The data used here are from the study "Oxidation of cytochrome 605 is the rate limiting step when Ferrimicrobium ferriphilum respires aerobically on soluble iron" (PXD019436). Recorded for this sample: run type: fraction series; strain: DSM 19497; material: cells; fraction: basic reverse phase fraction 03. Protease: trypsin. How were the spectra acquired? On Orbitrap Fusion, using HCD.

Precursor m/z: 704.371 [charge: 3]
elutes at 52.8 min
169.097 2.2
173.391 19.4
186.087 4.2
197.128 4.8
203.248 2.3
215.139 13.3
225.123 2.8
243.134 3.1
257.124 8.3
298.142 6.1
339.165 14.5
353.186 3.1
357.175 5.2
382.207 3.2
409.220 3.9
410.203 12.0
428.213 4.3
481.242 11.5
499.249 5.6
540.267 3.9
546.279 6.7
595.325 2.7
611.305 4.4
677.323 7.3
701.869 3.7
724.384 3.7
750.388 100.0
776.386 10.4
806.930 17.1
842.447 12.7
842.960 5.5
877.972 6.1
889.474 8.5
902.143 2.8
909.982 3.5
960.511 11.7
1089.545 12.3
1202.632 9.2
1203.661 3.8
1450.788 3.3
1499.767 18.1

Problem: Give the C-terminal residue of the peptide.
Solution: R = arginine.

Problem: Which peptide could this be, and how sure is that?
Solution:
1. ELNAAIPAEIEAIVMHSFR, 99%

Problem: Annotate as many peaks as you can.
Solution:
internal PA	169.097
internal NA	186.087
a2	215.139
b2-H2O	225.123
b2	243.134
internal NAA	257.124
internal PAE	298.142
y5++	339.165
b3	357.175
y3	409.220
b4-H2O	410.203
b4	428.213
b5-H2O	481.242
b5	499.249
internal PAEIE	540.267
y4	546.279
internal PAEIEA	611.305
y5	677.323
y12++	701.869
y13++	750.388
y6	776.386
y14++	806.930
y15++	842.447
y16++	877.972
y7	889.474
y8	960.511
y9	1089.545
y10	1202.632
y13	1499.767

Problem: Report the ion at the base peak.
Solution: The ion observed at m/z 750.388 is y13++. It represents the last 13 residues (PAEIEAIVMHSFR), charge 2+.